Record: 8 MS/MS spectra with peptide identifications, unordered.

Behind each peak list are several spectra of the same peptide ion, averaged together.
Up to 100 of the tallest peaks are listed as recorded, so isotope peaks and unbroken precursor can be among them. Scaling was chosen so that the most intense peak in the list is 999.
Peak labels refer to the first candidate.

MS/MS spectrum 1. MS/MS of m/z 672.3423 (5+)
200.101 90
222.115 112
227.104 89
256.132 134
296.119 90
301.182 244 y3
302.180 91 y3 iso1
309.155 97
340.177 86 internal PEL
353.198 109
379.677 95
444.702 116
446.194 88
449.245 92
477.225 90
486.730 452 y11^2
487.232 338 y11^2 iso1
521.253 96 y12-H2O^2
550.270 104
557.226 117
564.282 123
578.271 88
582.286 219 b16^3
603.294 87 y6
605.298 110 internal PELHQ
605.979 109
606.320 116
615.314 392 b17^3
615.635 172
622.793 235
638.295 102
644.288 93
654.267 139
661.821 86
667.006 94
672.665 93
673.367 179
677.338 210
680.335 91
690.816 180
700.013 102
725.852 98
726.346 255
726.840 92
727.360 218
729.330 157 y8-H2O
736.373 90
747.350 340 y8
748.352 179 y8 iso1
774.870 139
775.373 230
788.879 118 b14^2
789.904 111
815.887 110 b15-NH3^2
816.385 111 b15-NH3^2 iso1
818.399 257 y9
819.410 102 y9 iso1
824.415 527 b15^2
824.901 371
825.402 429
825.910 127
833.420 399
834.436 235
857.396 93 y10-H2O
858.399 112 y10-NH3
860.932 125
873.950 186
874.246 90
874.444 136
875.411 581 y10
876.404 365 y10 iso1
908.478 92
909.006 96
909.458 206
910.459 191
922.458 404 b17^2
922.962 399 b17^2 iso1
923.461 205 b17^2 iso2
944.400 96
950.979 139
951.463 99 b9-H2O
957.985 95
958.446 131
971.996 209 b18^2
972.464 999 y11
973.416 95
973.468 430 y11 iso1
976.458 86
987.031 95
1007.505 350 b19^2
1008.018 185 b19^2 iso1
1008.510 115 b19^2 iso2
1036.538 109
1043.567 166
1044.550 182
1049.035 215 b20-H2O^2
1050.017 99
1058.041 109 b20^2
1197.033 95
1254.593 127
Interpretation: PVPELHQAPDVQHQAPVVATPSSPGAGSSSQPGK
ID confidence: 90%
Competing matches: none found
Backbone bonds with an ion: 13 of 33

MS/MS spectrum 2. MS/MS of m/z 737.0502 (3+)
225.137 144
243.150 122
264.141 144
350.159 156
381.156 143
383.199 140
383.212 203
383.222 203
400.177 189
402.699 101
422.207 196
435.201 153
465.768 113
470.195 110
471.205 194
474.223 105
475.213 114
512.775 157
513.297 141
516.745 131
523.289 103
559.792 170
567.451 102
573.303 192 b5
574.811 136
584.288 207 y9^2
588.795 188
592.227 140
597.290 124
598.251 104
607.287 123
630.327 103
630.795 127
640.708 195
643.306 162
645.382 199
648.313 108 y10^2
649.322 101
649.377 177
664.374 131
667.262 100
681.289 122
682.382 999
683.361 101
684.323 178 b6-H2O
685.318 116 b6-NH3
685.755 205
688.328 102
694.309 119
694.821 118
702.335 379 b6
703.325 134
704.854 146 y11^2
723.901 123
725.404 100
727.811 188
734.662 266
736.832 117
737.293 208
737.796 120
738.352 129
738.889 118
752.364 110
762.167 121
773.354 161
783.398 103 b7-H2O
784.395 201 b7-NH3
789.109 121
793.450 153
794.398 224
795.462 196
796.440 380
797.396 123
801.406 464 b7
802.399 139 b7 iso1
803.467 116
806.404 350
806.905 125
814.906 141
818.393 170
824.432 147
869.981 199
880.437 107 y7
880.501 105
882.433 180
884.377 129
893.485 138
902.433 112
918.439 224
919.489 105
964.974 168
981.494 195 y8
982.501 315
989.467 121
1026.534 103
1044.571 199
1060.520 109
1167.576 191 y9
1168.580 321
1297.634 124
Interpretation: QLVTMEVIQWTALWEFSK
ID confidence: 90%
Competing matches: none found
Backbone bonds with an ion: 7 of 17

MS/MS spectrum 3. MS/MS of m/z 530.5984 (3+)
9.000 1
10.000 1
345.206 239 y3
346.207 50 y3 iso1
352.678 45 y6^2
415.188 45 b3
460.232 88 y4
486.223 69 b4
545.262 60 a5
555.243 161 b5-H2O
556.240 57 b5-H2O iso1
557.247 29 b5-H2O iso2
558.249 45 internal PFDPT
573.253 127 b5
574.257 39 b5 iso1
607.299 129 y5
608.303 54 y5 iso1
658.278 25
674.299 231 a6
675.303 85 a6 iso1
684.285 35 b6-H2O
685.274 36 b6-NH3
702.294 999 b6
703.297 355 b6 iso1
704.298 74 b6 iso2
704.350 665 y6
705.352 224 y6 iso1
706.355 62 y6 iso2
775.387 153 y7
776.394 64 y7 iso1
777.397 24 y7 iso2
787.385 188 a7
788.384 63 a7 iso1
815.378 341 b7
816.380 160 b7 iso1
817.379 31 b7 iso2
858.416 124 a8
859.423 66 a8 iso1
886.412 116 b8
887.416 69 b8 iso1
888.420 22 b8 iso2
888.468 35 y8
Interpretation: REEASELAPFDPTK
ID confidence: 99%
Competing matches: none found
Backbone bonds with an ion: 9 of 13

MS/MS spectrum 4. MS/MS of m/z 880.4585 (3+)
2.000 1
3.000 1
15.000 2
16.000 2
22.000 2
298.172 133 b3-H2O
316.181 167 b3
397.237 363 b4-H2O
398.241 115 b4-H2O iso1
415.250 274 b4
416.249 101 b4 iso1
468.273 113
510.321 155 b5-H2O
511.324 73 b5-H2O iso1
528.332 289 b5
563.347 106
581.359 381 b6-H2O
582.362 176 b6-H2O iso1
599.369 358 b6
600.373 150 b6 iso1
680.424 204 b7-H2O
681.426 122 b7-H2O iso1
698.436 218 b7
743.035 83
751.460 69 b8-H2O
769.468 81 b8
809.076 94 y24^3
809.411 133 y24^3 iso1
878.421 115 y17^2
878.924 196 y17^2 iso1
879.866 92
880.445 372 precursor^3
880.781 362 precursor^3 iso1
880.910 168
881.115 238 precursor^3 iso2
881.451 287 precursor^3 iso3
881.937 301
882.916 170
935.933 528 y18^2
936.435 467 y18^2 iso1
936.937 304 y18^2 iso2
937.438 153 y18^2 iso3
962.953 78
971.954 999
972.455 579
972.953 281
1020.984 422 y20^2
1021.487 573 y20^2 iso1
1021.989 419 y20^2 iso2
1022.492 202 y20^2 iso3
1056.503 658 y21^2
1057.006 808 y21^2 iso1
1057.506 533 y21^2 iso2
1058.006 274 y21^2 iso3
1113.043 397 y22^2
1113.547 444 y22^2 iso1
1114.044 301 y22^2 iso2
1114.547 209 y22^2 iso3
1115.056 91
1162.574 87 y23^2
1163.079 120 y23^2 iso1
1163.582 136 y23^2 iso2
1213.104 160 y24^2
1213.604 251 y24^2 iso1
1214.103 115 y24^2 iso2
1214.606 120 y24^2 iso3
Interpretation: TITVLAVAN(deam)GDMGHLAAGHYSLGTIR
ID confidence: 90%
Competing matches: none found
Backbone bonds with an ion: 8 of 25

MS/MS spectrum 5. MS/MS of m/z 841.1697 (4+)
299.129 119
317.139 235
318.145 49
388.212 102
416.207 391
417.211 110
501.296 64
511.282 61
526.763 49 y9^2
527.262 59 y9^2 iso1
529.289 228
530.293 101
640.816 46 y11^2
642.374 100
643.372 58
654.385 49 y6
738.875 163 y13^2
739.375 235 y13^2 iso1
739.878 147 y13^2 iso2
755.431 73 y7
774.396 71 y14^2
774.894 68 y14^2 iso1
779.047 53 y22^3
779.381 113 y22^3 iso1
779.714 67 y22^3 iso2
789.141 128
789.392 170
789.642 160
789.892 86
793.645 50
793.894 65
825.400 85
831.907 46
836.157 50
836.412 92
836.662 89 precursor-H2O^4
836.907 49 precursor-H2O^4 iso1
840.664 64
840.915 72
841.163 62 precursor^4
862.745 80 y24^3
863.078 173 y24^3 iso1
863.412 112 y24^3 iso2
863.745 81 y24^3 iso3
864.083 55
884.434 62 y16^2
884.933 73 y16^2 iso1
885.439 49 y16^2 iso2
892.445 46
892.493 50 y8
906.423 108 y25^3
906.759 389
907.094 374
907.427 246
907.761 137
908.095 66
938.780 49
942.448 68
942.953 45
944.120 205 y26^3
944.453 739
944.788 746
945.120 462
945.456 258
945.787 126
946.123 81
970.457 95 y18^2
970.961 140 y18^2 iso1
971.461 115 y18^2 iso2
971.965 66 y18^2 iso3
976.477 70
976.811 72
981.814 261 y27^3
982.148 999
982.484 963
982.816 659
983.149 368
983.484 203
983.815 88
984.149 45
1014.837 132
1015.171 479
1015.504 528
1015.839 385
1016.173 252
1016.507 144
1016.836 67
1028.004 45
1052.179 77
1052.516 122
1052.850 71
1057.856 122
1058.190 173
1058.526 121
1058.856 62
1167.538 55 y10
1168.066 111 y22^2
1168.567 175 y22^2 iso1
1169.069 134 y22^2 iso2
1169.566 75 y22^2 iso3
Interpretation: RDFIIMNHPGQIGN(deam)GYAPVLDC(cam)HTSHIAVK
ID confidence: 98%
Competing matches: none found
Backbone bonds with an ion: 15 of 29

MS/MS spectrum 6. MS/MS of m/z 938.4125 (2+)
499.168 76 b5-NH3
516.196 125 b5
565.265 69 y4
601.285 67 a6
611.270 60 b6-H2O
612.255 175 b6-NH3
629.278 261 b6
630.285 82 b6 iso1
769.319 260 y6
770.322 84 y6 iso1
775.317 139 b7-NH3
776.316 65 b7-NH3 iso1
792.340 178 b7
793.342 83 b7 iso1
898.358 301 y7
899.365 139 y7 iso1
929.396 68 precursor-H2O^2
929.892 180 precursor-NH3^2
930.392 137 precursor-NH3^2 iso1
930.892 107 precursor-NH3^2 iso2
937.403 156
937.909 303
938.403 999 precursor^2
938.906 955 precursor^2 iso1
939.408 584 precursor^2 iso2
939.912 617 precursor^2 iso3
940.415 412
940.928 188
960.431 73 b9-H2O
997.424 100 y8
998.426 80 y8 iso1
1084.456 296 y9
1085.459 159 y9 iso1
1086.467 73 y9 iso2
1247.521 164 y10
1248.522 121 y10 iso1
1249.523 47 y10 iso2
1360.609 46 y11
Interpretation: SAENNLYSVEGM(ox)QFDR
ID confidence: 90%
Competing matches: none found
Backbone bonds with an ion: 7 of 15

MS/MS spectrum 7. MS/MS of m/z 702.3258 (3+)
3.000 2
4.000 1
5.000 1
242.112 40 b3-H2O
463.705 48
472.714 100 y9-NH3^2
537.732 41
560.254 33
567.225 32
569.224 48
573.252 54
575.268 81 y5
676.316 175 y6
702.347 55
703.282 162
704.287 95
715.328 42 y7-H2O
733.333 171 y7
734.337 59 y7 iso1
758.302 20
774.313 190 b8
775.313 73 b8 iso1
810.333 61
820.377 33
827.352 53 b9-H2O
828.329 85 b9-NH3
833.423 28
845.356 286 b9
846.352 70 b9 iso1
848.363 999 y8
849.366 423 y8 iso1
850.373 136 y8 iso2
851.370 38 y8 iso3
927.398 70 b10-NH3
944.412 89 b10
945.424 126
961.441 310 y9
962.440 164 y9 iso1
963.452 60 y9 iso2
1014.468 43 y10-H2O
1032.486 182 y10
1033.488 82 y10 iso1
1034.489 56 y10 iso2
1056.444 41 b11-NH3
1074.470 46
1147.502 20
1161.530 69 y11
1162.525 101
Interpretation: STAEEANAAVEALN(deam)GTEVGDR
ID confidence: 90%
Competing matches: none found
Backbone bonds with an ion: 9 of 20

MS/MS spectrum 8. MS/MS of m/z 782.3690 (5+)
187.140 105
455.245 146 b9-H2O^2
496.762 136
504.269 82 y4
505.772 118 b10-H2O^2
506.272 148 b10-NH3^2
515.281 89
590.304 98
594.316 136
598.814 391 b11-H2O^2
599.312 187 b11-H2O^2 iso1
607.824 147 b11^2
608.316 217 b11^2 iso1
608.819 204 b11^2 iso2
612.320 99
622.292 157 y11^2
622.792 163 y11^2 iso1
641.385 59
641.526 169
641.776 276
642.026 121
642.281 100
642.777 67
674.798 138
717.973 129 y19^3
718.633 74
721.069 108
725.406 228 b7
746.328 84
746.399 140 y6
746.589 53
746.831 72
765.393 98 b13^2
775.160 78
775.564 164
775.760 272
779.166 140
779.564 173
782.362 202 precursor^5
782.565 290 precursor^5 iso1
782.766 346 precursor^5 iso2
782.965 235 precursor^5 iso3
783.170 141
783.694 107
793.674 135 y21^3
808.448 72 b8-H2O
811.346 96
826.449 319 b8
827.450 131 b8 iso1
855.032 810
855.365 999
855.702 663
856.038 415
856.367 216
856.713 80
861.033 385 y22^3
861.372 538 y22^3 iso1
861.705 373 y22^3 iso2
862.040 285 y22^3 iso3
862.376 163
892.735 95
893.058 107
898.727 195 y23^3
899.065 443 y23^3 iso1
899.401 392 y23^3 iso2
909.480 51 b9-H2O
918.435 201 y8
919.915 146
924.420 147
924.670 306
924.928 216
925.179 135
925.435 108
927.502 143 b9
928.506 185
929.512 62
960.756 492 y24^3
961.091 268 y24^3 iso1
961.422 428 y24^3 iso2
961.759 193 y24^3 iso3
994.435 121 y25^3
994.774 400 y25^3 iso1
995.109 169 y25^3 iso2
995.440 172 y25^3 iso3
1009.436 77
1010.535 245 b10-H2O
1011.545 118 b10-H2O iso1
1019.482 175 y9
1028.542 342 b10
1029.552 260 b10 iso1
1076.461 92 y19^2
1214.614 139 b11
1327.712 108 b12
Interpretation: (ac)-TIAKGPDTTTWIW(ox)NLHADAHDFDSHTGDLEEISR
ID confidence: 85%
Competing matches: other [15%]
Backbone bonds with an ion: 13 of 33

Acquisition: Sample origin: Zea mays. Fragmented by CID.